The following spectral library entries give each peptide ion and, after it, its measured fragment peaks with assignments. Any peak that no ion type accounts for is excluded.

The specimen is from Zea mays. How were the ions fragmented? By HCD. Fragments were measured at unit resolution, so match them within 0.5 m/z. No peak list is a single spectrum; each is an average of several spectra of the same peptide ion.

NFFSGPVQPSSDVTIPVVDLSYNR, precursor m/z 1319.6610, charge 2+
175.12 (800) "y1" | 234.11 (958) "a2" | 262.18 (977) "b2" | 409.28 (1203) "b3"
452.26 (844) "y3" | 539.41 (1205) "y4" | 652.43 (4062) "y5" | 653.43 (932) "y5 isotope"
732.51 (712) "b7-NH3" | 767.46 (1472) "y6" | 768.46 (712) "y6 isotope" | 866.52 (1179) "y7"
1062.65 (10000) "y9" | 1063.65 (6108) "y9 isotope" | 1175.76 (1405) "y10" | 1176.79 (840) "y10 isotope"
1276.72 (1812) "y11" | 1277.78 (1582) "y11 isotope" | 1375.89 (917) "y12" | 1376.93 (911) "y12 isotope"
1762.00 (5195) "y16" | 1762.99 (4490) "y16 isotope"
P(correct): 0.99